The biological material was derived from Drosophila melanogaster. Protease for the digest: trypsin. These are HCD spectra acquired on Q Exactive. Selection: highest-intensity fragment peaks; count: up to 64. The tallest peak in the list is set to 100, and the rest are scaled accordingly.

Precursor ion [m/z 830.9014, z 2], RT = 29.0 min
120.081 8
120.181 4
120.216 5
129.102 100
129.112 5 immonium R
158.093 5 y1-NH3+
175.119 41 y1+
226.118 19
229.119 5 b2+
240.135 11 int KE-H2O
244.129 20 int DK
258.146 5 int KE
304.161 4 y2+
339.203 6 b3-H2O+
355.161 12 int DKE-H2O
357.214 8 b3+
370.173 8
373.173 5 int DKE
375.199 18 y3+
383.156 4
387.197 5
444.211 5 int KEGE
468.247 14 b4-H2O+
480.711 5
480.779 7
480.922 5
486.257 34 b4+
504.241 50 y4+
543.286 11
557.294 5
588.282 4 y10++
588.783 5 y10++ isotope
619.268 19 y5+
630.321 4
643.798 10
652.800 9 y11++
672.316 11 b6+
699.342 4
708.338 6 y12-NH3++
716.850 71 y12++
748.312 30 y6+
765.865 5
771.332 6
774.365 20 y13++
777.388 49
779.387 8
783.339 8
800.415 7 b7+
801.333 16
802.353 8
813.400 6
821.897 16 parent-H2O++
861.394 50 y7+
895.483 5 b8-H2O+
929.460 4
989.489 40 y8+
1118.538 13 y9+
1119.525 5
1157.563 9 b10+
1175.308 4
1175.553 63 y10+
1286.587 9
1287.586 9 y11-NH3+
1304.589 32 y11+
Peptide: LDKEGEKLEDEAER - 99%
Modifications: none
Calculated monoisotopic mass: 1659.7952 Da
Mass error: -4.2 ppm
Share of listed intensity explained: 67%
Backbone bonds with an ion: 13 of 13
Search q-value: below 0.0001
Neutral mass: 1659.788 Da
Order taken from the database: none